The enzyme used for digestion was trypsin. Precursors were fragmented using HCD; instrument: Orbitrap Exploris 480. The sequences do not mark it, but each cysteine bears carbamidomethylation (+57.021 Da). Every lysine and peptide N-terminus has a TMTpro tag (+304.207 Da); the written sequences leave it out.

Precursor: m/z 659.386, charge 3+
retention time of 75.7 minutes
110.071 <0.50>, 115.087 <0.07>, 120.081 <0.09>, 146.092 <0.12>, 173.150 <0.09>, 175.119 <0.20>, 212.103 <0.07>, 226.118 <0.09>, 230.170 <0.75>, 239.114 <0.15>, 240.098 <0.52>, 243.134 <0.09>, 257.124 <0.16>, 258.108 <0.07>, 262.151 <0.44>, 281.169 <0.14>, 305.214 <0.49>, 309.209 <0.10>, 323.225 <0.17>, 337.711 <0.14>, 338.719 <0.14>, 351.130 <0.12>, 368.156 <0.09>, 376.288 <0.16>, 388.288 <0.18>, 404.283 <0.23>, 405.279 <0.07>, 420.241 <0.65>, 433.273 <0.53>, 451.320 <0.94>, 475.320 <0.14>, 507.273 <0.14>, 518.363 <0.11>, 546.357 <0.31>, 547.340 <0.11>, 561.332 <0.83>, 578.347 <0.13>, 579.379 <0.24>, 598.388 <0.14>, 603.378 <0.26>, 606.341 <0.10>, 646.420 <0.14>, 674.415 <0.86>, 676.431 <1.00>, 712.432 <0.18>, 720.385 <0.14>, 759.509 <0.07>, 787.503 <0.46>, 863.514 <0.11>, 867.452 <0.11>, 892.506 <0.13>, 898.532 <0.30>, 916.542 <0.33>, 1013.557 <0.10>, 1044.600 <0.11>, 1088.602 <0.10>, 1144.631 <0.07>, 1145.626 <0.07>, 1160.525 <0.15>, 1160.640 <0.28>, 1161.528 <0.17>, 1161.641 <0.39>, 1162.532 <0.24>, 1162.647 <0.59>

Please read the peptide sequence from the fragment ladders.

Precursor: m/z 659.386; charge: 3+; neutral mass: 1975.136 Da.

y series | from C-terminus | start H2O + H+ (19.018):
y1 451.320: +432.302 = K(+304.21)
y2 579.379: +128.059 = Q
y3 676.431: +97.052 = P
How far from the last y ion to MH+? 1299.71 = an unresolved gap

b ions read from the N-terminal end; the starting point is a proton (1.007):
b1 433.273: +432.266 = Q with the terminal +304.21
b2 561.332: +128.059 = Q
b3 674.415: +113.083 = L/I
b4 787.503: +113.088 = L/I
b5 916.542: +129.039 = E
b6 1044.600: +128.058 = Q

From b 1044.600, y 676.431 and the neutral mass: 256.12 = maybe Q + Q

That gives QQLLEQ(256.12 Da)PQK; these steps do not settle the rest. L is written for L/I.

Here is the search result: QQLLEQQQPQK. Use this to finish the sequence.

256.12 = QQ (calculated 256.117)
Calculated mass 1975.135 Da; observed 1975.136 Da.

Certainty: confident, 99%
Peak identities: 305.214 (intact tag), 338.719 (y3++), 405.279 (a1), 433.273 (b1), 451.320 (y1), 561.332 (b2), 579.379 (y2), 646.420 (a3), 674.415 (b3), 676.431 (y3), 759.509 (a4), 787.503 (b4), 898.532 (b5-H2O), 916.542 (b5), 1044.600 (b6)